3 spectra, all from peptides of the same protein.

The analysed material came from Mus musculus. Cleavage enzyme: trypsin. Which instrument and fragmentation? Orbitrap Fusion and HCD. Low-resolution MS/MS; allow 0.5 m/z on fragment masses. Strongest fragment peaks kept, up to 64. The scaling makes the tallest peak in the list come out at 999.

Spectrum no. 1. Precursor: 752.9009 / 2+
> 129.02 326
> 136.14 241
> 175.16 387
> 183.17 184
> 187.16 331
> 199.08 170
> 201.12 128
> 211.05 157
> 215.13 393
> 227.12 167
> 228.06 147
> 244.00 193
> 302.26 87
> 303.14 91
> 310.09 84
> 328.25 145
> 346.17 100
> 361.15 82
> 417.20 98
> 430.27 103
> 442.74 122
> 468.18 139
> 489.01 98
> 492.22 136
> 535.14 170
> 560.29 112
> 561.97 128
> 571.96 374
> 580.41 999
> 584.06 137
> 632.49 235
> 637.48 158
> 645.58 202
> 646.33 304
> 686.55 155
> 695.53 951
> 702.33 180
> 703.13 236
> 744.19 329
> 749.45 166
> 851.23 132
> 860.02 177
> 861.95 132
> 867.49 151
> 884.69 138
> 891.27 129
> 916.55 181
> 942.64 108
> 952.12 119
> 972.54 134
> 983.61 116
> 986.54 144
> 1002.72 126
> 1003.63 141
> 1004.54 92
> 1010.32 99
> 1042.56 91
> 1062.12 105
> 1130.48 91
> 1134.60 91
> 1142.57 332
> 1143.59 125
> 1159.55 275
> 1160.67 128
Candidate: DVMPETIFQIRR
Probability: 0.99
Lower-ranked matches: n/a
Ion assignments:
| m/z | ion |
|---|---|
| 175.16 | y1+ |
| 187.16 | a2+ |
| 215.13 | b2+ |
| 346.17 | b3+ |
| 571.96 | b5+ |
| 580.41 | y9++ |
| 646.33 | y10++ |
| 695.53 | y11++ |
| 702.33 | y5-NH3+ |
| 744.19 | precursor-H2O++ |
| 1142.57 | y9-NH3+ |
| 1143.59 | y9-NH3+ isotope |
| 1159.55 | y9+ |
| 1160.67 | y9+ isotope |

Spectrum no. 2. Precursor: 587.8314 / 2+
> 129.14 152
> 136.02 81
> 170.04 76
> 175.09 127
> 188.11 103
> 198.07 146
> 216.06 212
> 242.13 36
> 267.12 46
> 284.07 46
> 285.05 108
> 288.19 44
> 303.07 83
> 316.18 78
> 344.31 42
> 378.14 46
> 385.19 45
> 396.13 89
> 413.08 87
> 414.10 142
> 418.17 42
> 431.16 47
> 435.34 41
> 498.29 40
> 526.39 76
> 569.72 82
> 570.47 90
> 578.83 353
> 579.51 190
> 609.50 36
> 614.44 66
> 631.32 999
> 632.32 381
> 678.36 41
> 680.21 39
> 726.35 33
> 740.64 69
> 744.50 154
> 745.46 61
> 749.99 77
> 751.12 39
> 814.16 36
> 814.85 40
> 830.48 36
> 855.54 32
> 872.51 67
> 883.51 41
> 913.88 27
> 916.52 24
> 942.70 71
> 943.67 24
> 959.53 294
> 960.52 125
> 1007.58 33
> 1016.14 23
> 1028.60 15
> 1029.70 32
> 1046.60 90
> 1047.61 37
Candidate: QSSQIPVFIR
Probability: 0.99
Lower-ranked matches: n/a
Ion assignments:
| m/z | ion |
|---|---|
| 175.09 | y1+ |
| 188.11 | a2+ |
| 198.07 | b2-H2O+ |
| 216.06 | b2+ |
| 285.05 | b3-H2O+ |
| 288.19 | y2+ |
| 303.07 | b3+ |
| 316.18 | y5++ |
| 413.08 | b4-H2O+ |
| 414.10 | b4-NH3+ |
| 418.17 | y3-NH3+ |
| 431.16 | b4+ |
| 435.34 | y3+ |
| 578.83 | precursor-H2O++ |
| 631.32 | y5+ |
| 632.32 | y5+ isotope |
| 744.50 | y6+ |
| 745.46 | y6+ isotope |
| 855.54 | y7-NH3+ |
| 872.51 | y7+ |
| 959.53 | y8+ |
| 960.52 | y8+ isotope |
| 1028.60 | y9-H2O+ |
| 1046.60 | y9+ |
| 1047.61 | y9+ isotope |

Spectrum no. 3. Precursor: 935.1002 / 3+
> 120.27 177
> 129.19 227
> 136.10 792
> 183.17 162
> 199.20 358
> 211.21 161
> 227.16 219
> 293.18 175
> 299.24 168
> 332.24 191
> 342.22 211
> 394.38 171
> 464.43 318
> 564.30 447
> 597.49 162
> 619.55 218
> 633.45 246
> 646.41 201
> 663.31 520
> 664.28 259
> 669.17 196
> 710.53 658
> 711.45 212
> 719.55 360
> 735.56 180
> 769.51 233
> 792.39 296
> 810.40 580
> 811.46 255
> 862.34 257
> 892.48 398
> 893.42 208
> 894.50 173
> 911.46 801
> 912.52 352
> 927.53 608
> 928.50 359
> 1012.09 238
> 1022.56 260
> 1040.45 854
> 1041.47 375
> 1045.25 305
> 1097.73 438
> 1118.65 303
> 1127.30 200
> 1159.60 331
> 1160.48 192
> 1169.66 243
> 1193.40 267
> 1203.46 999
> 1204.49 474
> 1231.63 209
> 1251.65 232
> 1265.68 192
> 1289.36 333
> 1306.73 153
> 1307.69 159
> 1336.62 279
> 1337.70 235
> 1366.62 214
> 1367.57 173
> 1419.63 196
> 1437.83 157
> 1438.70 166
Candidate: ILDINDHAPEFATYYETFVCENAK
Probability: 0.99
Lower-ranked matches: n/a
Ion assignments:
| m/z | ion |
|---|---|
| 129.19 | y1-H2O+ |
| 136.10 | imm. Y |
| 199.20 | a2+ |
| 227.16 | b2+ |
| 332.24 | y3+ |
| 342.22 | b3+ |
| 564.30 | y5+ |
| 633.45 | b11++ |
| 663.31 | y6+ |
| 664.28 | y6+ isotope |
| 669.17 | b12++ |
| 710.53 | b13-H2O++ |
| 719.55 | b13++ |
| 810.40 | y7+ |
| 811.46 | y7+ isotope |
| 892.48 | b8+ |
| 911.46 | y8+ |
| 912.52 | y8+ isotope |
| 1022.56 | y9-H2O+ |
| 1040.45 | y9+ |
| 1041.47 | y9+ isotope |
| 1203.46 | y10+ |
| 1204.49 | y10+ isotope |
| 1231.63 | y21++ |
| 1265.68 | b11+ |
| 1289.36 | y22++ |
| 1336.62 | b12+ |
| 1337.70 | b12+ isotope |
| 1366.62 | y11+ |
| 1367.57 | y11+ isotope |
| 1437.83 | b13+ |
| 1438.70 | b13+ isotope |

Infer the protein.
Cadherin-9 (Cdh9, P70407).

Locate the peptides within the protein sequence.
QSSQIPVFIR (467-476), ILDINDHAPEFATYYETFVCENAK (477-500), DVMPETIFQIRR (690-701).

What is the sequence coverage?
The sequence coverage is 46 of 786 residues, equal to 6%.